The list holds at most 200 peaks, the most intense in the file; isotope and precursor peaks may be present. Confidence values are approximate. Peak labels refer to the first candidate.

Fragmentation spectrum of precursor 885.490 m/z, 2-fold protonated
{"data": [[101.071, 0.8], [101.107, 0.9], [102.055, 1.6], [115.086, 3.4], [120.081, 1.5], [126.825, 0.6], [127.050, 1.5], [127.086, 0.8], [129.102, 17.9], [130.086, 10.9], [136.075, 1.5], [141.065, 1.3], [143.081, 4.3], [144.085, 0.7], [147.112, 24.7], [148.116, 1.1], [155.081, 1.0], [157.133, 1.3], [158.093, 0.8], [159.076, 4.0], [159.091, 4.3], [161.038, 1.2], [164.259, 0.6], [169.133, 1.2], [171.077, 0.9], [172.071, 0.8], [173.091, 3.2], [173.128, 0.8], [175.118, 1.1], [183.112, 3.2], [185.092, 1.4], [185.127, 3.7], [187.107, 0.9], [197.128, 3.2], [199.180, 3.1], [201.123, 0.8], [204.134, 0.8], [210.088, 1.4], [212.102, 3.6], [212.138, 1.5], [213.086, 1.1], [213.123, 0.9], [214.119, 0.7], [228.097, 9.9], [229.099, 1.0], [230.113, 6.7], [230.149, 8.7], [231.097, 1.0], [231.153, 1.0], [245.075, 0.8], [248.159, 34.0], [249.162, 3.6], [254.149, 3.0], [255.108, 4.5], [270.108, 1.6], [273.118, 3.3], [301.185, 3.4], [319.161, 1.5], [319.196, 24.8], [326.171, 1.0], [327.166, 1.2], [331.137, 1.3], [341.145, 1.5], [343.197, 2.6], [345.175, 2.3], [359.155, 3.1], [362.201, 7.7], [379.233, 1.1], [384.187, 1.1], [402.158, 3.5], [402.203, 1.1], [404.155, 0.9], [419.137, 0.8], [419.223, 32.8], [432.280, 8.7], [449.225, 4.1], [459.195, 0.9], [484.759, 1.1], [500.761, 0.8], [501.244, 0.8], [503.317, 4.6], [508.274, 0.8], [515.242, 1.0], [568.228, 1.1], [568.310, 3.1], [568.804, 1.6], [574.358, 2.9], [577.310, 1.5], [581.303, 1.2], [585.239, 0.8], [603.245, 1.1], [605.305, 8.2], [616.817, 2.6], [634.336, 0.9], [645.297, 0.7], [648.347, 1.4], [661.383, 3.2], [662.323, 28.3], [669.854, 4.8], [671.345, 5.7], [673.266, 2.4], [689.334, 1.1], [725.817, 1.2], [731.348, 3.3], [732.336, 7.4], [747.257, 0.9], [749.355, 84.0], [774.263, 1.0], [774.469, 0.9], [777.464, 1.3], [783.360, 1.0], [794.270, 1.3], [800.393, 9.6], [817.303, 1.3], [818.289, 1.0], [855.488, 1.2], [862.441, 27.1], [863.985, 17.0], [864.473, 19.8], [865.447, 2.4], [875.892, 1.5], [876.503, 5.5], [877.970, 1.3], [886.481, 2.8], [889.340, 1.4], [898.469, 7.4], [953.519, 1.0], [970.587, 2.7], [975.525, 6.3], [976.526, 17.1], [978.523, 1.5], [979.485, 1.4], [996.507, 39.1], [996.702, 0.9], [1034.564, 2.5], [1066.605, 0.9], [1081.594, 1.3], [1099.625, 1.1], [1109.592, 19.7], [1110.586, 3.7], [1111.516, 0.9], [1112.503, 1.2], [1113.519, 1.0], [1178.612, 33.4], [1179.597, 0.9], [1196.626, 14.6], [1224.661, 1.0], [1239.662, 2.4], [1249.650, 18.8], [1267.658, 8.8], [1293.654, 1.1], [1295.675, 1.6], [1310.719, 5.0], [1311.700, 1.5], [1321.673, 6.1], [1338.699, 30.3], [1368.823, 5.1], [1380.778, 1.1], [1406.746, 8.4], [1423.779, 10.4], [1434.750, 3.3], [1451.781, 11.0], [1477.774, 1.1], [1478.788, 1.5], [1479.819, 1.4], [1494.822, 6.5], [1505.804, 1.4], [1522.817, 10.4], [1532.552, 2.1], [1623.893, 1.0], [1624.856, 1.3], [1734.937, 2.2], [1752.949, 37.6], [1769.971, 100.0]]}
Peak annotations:
147.112	y1 +K
248.159	y2 +T
319.196	y3 +A
432.280	y4 +I
503.317	y5 +A
574.358	y6 +A
661.383	y7 +S
774.469	y8 +L
970.587	y10 +PV
1099.625	y11 +E
1368.823	y13 +LR
273.118	b2 +(+43.01)-TQ
402.158	b3 +E
515.242	b4 +L
671.345	b5 +R
800.393	b6 +E
996.507	b8 +PV
1109.592	b9 +L
1196.626	b10 +S
1267.658	b11 +A
634.336	b11²⁺
1338.699	b12 +A
669.854	b12²⁺
1451.781	b13 +I
1522.817	b14 +A
129.102	y1-H2O
130.086	y1-NH3
230.149	y2-H2O
301.185	y3-H2O
255.108	b2-H2O
783.360	b6-NH3
979.485	b8-NH3
1178.612	b10-H2O
1179.597	b10-NH3
1249.650	b11-H2O
1321.673	b12-NH3
1434.750	b13-NH3
1505.804	b14-NH3
1081.594	a9
1239.662	a11
1423.779	a13
1494.822	a14
1769.971	precursor
212.102	SAA-H2O internal
230.113	SAA internal
326.171	EPV internal
343.197	LSAA internal
101.071	Q immonium
101.107	K immonium
102.055	E immonium
148.116	y1 isotope
231.153	y2-H2O isotope
249.162	y2 isotope
1110.586	b9 isotope
Interpretation: (+43.01)-TQELREPVLSAAIATK
Confidence: 0.80
Observed mass: 1768.965 Da

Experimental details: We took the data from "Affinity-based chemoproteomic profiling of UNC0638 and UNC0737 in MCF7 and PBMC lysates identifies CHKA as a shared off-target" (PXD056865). Sample species: Homo sapiens. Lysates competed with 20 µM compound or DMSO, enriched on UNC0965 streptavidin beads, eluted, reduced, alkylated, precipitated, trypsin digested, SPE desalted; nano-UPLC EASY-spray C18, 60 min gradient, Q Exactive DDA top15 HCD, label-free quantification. Sample details: strain: peripheral blood mononuclear cells; material: whole cell lysate; extract: affinity pull-down on immobilised UNC0965 (biotinylated UNC0638). Digestion of the proteins employed trypsin. Acquisition was done on Q Exactive. The peak lists were processed by MaxQuant, which moves fragments of known charge to their 1+ m/z.